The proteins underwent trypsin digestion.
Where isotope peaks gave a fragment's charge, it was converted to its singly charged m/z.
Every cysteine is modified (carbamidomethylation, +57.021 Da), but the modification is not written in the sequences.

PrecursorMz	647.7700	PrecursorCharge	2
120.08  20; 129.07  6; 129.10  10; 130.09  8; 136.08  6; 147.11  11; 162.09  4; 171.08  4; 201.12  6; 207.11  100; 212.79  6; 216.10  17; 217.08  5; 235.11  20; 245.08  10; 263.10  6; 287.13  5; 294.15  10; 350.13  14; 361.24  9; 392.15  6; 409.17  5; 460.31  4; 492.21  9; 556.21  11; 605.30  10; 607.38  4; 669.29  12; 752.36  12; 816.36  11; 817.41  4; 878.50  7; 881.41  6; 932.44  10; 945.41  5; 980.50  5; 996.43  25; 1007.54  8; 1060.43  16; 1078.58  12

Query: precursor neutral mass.
M = (m/z − 1.00728) × 2 = 1293.525 Da.

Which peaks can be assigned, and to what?
y1 147.11, y2 294.15, y3 409.17, y4 556.21, y5 669.29, y6 816.36, y7 945.41, y8 1060.43, b2 235.11, b3 350.13, y1-H2O 129.10, y1-NH3 130.09, y3-NH3 392.15, y4-CH4SO 492.21, y5-CH4SO 605.30, y6-CH4SO 752.36, y7-CH4SO 881.41, y8-CH4SO 996.43, a2 207.11, int(DE-CO) 217.08, int(DE) 245.08, int(FD) 263.10, imm F 120.08

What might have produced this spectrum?
SFDEFLM[Oxidation]DM[Oxidation]K, probability 99%

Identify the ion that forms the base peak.
The peak at m/z 207.11 is assigned to a2, which represents the first 2 residues (SF), charge 1+, minus CO.

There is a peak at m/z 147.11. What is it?
Ion: y1. m/z: 147.11. Corresponds to the last residue (K), charge 1+.

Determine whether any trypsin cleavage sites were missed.
No.

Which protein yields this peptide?
Uncharacterized protein LOC104239125 (LOC104239125, A0A1U7XM47, Nicotiana sylvestris), residues 263 to 272; it is shared, with other genes numbering 1.